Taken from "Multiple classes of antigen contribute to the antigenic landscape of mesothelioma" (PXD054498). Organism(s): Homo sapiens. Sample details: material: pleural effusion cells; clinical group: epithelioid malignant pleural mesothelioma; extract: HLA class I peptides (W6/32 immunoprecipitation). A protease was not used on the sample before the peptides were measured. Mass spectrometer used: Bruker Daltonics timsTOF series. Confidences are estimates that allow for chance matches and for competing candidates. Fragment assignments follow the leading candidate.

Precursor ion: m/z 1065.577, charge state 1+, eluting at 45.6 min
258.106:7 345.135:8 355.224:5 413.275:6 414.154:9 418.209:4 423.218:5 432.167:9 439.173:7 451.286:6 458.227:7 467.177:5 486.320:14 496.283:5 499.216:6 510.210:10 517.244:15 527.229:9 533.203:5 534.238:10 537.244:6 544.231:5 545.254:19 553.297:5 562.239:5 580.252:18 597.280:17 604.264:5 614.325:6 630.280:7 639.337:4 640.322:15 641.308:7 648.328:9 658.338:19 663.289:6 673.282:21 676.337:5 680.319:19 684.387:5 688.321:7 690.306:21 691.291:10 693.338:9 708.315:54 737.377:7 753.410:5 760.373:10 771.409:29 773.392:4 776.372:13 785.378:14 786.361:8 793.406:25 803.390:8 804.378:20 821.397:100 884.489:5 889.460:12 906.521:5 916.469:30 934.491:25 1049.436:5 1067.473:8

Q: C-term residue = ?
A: Leucine or isoleucine, L/I.

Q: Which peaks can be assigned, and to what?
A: 486.320 y4 | 580.252 b5 | 708.315 b6 | 821.397 b7 | 934.491 b8 | 684.387 y6-H2O | 771.409 y7-H2O | 562.239 b5-H2O | 690.306 b6-H2O | 691.291 b6-NH3 | 803.390 b7-H2O | 804.378 b7-NH3 | 916.469 b8-H2O | 680.319 a6 | 793.406 a7 | 258.106 EQ internal | 345.135 SEQ internal | 432.167 SSEQ internal | 458.227 SEQL internal | 467.177 YSSE internal

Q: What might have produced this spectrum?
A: LYSSEQLLI
Confidence in the match: probable, 90%

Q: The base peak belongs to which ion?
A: mz=821.397; ion=b7; description=the first 7 residues (LYSSEQL), charge 1+

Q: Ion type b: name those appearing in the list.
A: b5, b6, b7 and b8.